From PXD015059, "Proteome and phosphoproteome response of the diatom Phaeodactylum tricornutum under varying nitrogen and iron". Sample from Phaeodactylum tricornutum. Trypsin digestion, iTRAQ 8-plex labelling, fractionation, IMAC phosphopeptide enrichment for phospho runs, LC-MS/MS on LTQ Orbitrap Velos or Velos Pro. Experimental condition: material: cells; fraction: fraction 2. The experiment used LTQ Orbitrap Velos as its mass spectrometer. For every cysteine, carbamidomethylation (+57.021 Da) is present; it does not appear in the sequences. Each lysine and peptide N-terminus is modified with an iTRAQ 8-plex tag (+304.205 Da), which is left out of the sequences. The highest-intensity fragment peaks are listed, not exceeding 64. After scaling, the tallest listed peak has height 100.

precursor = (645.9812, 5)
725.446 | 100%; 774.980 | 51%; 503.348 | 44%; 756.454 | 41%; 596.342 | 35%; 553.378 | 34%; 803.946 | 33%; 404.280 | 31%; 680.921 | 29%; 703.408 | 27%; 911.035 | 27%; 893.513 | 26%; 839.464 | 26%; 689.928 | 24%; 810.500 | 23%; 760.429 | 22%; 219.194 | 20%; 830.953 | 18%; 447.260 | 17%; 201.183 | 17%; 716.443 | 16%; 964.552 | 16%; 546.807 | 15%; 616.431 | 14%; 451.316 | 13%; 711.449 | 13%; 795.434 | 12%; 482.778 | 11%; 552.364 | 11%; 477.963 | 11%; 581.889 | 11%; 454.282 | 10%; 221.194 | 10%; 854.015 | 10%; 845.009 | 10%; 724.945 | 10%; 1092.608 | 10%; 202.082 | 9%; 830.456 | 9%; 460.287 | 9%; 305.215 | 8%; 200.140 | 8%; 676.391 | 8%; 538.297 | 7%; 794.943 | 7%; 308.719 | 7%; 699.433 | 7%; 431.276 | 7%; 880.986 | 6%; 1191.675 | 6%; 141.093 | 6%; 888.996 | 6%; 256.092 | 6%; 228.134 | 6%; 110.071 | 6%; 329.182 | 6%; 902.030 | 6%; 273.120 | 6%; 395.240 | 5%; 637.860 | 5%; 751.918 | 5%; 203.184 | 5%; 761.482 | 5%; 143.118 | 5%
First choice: VVLGKGESAVASNLTVQAHGFTK [0.99]
Share of listed intensity explained: 85% | Bond coverage: 19 of 22 | Stretches of unproven order: G4-K5, E7-S8, L14-T15
Explained peaks:
725.446 | 100% b9++; 774.980 | 51% b10++; 503.348 | 44% b2; 756.454 | 41% y4; 596.342 | 35% y8++; 553.378 | 34% b5++; 803.946 | 33% y12++; 404.280 | 31% b1; 680.921 | 29% b8-H2O++; 703.408 | 27% y10++; 911.035 | 27% b13++; 893.513 | 26% y5; 839.464 | 26% y13++; 689.928 | 24% b8++; 810.500 | 23% b11++; 760.429 | 22% y11++; 219.194 | 20% none; 830.953 | 18% y13-NH3++; 447.260 | 17% y5++; 201.183 | 17% none; 716.443 | 16% b9-H2O++; 964.552 | 16% y6; 546.807 | 15% y7++; 616.431 | 14% b3; 451.316 | 13% y1; 711.449 | 13% none; 795.434 | 12% y12-NH3++; 482.778 | 11% y6++; 552.364 | 11% y2; 477.963 | 11% none; 581.889 | 11% b6++; 454.282 | 10% none; 221.194 | 10% none; 854.015 | 10% b12++; 845.009 | 10% b12-H2O++; 724.945 | 10% none; 1092.608 | 10% y7; 202.082 | 9% SN internal; 830.456 | 9% y13-H2O++; 460.287 | 9% none; 305.215 | 8% tag ion; 200.140 | 8% NL-CO internal; 676.391 | 8% GKGE internal; 538.297 | 7% y7-NH3++; 794.943 | 7% y12-H2O++; 308.719 | 7% none; 699.433 | 7% y3; 431.276 | 7% none; 880.986 | 6% none; 1191.675 | 6% y8; 141.093 | 6% none; 888.996 | 6% y14++; 256.092 | 6% none; 228.134 | 6% NL internal; 110.071 | 6% imm H; 329.182 | 6% NLT internal; 902.030 | 6% b13-H2O++; 273.120 | 6% ASN internal; 395.240 | 5% none; 637.860 | 5% y9-H2O++; 751.918 | 5% y11-NH3++; 203.184 | 5% none; 761.482 | 5% none; 143.118 | 5% none